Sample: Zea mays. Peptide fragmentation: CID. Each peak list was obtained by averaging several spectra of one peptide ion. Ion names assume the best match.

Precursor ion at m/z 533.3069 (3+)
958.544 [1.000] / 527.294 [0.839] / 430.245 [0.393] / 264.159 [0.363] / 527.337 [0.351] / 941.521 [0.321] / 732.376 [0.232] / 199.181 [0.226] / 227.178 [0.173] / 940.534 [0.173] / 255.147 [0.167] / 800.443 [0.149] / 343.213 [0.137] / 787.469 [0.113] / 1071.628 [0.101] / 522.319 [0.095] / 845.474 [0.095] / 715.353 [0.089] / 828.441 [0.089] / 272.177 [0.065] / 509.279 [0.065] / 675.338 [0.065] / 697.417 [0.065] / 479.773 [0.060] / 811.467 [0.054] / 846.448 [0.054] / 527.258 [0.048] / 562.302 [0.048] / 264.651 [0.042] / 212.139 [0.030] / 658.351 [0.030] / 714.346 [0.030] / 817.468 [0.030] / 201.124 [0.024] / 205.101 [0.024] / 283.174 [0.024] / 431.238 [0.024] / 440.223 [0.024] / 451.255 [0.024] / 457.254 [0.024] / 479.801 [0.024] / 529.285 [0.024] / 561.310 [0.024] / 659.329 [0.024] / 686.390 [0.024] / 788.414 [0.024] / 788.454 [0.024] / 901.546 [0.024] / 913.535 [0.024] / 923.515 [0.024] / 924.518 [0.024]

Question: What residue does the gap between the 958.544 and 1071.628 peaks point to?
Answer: The difference is 113.084, which corresponds to leucine or isoleucine (L/I), residue mass 113.084.

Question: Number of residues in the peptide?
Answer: It has 15 residues.

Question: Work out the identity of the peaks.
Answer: 272.177 [y2], 343.213 [y3], 430.245 [y4], 527.294 [y5], 264.159 [y5(2+)], 697.417 [y7], 811.467 [y8], 924.518 [y9], 686.390 [y13(2+)], 227.178 [b2], 787.469 [b7], 901.546 [b8], 451.255 [b8(2+)], 958.544 [b9], 479.773 [b9(2+)], 1071.628 [b10], 255.147 [y2-17], 509.279 [y5-18], 940.534 [b9-18], 941.521 [b9-17], 199.181 [a2]

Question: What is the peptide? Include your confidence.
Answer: LLGKFDLNGIPSAPR (very strong, 99%)